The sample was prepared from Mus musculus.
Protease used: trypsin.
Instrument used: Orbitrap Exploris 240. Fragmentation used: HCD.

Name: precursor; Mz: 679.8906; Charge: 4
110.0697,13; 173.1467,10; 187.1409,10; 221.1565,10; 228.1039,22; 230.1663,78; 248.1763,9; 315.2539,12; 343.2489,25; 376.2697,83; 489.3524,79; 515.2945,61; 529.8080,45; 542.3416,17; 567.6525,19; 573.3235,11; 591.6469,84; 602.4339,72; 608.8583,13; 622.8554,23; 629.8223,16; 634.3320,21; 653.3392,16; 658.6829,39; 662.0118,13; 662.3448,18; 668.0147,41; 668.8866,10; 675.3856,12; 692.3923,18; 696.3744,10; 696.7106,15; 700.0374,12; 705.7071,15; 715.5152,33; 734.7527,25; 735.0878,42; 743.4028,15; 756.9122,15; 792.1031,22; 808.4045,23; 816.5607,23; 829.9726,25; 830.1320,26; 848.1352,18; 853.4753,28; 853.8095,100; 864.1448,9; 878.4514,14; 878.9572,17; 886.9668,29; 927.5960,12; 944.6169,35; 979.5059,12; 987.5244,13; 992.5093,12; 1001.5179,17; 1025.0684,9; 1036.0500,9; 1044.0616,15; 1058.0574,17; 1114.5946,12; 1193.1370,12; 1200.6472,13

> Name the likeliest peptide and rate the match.
[TMT6plex]-LGDAK[TMT6plex]DSVREQDQTLLLK[TMT6plex]
Conf.: 0.99

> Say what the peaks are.
376.2697	y1+
489.3524	y2+
602.4339	y3+
715.5152	y4+
816.5607	y5+
944.6169	y6+
829.9726	y12++
734.7527	y15+++
792.1031	y17+++
343.2489	b1+
515.2945	b3+
529.8080	b6++
573.3235	b7++
622.8554	b8++
886.9668	b12++
591.6469	b12+++
634.3320	b13+++
1001.5179	b14++
668.0147	b14+++
1058.0574	b15++
705.7071	b15+++
1114.5946	b16++
743.4028	b16+++
927.5960	y6-NH3+
692.3923	b9-NH3++
756.9122	b10-NH3++
878.4514	b12-NH3++
992.5093	b14-H2O++
315.2539	a1+
675.3856	precursor-H2O++++
230.1663	whole tag
735.0878	y15+++ iso1
878.9572	b12-NH3++ iso1

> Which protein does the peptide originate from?
CLIP-associating protein 1 (Clasp1, Q80TV8), residues 100 to 117.

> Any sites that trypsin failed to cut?
Total missed: 2 (after K5 and R9).